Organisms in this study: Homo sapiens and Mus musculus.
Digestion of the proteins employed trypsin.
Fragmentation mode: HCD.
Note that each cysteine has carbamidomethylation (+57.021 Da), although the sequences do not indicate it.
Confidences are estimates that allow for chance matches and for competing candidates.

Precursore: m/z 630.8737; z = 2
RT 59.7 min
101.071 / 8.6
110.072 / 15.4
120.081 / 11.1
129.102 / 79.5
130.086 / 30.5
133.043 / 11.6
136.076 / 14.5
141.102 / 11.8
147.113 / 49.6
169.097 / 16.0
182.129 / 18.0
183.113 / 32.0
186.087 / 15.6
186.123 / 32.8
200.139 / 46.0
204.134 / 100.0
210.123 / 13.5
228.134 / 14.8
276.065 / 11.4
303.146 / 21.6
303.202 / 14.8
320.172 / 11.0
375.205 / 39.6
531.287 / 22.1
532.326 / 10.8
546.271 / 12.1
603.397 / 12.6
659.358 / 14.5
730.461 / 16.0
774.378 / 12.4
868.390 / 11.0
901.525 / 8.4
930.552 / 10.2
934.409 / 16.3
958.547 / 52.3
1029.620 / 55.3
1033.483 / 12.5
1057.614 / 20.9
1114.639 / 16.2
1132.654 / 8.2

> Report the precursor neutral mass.
Result 1259.733 Da; calc: (m/z − 1.00728) × 2.

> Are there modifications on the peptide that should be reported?
Negative.

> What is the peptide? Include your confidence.
* YRLVVVGGGGVGK, very strong

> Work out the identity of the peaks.
- y1-H2O, 129.102
- y1-NH3, 130.086
- imm Y, 136.076
- y1, 147.113
- y2-H2O, 186.123
- y2, 204.134
- b2-NH3, 303.146
- y3, 303.202
- b2, 320.172
- y7, 531.287
- b4, 532.326
- b6, 730.461
- b9, 901.525
- a10, 930.552
- b10, 958.547
- a11, 1029.620
- b11, 1057.614
- b12, 1114.639

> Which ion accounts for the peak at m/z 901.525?
m/z 901.525 = b9; the first 9 residues (YRLVVVGGG), charge 1+.